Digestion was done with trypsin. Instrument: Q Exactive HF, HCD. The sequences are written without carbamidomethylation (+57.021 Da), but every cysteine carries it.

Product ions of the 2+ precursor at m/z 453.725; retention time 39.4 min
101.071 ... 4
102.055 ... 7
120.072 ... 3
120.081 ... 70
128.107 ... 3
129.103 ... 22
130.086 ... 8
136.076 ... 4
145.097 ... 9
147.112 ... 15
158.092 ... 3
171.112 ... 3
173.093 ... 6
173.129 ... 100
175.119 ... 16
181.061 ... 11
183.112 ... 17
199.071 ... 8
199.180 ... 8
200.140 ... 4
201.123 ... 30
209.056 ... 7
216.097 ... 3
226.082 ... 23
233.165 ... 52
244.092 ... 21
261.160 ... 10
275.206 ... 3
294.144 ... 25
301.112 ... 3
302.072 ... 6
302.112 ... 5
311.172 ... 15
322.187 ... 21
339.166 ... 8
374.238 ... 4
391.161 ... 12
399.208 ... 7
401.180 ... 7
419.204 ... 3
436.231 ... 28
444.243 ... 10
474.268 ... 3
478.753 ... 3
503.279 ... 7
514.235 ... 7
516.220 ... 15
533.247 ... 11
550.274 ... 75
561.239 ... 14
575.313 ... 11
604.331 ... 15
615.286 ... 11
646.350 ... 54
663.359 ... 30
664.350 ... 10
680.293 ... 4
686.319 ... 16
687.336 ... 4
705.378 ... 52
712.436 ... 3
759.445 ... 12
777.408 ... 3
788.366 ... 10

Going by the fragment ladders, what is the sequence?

The neutral mass is 905.435 Da for the 2+ precursor at m/z 453.725.

With water plus a proton (19.018) as the starting point, the y ladder from the C-terminus reads:
y1 175.119: +156.101 = R
y2 322.187: +147.068 = F
y3 436.231: +114.044 = N
y4 550.274: +114.043 = N
y5 663.359: +113.085 = L/I
y6 777.408: +114.049 = N
Delta mass, final y ion to intact peptide (MH+): 129.03 = E

For the matched peptide, ENINNFR, the calculated mass is 905.436 Da. The ladders do not distinguish L from I.

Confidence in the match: high, 99%
Fragment ions:
  102.055 a1
  120.081 immonium F
  158.092 y1-NH3
  175.119 y1
  216.097 a2
  226.082 b2-H2O
  244.092 b2
  322.187 y2
  339.166 b3-H2O
  419.204 y3-NH3
  436.231 y3
  533.247 y4-NH3
  550.274 y4
  663.359 y5
  777.408 y6